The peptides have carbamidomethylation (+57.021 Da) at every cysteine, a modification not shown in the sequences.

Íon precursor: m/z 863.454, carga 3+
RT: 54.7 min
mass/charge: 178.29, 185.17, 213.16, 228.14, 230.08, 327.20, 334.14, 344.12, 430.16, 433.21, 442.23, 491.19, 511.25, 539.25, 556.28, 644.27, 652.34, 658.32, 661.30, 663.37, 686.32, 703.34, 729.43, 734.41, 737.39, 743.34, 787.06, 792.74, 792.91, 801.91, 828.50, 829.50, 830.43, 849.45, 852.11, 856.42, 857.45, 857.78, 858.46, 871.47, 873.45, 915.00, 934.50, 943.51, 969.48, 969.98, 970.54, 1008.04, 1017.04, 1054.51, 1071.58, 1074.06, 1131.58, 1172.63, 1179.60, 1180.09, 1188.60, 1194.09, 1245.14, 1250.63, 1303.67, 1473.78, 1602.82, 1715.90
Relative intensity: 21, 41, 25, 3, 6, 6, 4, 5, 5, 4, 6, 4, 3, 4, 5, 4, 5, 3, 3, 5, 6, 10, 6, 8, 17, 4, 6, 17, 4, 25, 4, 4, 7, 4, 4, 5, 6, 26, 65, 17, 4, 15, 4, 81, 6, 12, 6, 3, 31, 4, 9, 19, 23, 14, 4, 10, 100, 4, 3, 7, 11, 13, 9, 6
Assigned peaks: none
Matches: no confident match

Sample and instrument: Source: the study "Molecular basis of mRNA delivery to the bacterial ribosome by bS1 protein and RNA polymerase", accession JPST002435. The sample is from Escherichia coli. Sample details: fraction: peptide SEC fraction 6. Enzyme: trypsin. Spectra from Orbitrap Fusion Lumos, fragmentation method HCD.